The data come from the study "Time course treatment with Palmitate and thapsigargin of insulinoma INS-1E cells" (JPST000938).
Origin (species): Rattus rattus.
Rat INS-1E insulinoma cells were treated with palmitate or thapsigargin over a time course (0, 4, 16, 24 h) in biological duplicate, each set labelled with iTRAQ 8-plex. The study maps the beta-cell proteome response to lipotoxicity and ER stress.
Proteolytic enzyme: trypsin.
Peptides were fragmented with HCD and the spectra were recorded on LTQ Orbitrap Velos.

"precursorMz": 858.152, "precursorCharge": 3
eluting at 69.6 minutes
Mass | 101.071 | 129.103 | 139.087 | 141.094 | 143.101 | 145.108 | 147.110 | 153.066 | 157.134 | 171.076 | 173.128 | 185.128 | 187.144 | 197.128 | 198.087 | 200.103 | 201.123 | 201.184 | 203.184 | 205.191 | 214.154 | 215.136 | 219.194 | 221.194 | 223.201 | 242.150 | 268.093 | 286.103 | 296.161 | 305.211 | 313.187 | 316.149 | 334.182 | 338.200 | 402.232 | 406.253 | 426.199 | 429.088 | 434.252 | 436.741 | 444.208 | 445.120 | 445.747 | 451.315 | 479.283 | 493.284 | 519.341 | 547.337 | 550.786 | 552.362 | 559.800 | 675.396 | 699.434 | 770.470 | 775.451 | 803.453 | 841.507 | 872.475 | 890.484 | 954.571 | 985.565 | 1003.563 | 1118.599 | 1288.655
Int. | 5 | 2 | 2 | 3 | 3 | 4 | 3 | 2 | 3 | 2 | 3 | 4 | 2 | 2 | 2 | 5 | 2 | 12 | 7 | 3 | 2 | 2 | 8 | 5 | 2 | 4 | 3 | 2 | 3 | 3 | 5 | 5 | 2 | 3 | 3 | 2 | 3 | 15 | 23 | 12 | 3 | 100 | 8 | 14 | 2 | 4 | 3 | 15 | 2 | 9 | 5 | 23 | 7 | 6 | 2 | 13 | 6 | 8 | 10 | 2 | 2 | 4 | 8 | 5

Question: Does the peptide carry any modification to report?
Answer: Yes, list an iTRAQ 8-plex tag on the N-terminus and an iTRAQ 8-plex tag on K18.

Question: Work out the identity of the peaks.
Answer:
101.07	imm Q
305.21	intact tag
313.19	internal LAQ
316.15	internal SLD
406.25	a1
434.25	b1
444.21	internal QSLD
451.32	y1
519.34	a2
547.34	b2
552.36	y2
675.40	b3
699.43	y3
770.47	y4
775.45	a4
803.45	b4
841.51	y5
872.48	b5-18
890.48	b5
985.57	b6-18
1003.56	b6
1118.60	b7
1288.66	b9-18

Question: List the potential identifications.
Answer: [iTRAQ8plex]-ELQQSLDSTLAQLAAFTK[iTRAQ8plex] (almost certain, 99%)

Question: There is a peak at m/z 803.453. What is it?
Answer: The peak at m/z 803.453 comes from b4, that is, the first 4 residues (ELQQ), charge 1+.